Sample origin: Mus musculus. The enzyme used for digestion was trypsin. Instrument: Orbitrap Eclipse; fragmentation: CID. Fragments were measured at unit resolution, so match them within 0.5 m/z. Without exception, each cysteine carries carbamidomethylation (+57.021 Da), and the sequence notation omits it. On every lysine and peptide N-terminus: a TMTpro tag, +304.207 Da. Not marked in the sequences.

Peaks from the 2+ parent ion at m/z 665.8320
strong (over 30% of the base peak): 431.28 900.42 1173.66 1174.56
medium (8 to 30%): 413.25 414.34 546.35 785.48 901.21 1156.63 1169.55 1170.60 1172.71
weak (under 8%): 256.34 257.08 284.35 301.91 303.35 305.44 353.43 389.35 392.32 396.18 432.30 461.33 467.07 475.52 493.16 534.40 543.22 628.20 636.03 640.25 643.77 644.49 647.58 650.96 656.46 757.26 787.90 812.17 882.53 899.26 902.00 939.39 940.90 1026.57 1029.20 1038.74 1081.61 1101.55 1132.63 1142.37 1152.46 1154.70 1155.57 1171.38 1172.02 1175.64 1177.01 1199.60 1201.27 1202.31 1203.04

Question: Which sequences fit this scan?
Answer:
  STYEDQGAR (confidence 0.99)

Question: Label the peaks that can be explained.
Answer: {"b5": 900.42, "y4": 431.28, "y4-H2O": 413.25, "b4": 785.48, "y5": 546.35, "b8": 1156.63, "y8": 939.39, "b3": 656.46, "y4 M+1": 432.30, "y3": 303.35, "b1": 392.32}

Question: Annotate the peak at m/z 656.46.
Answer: The peak at m/z 656.46 is assigned to b3, which represents the first 3 residues (STY), charge 1+.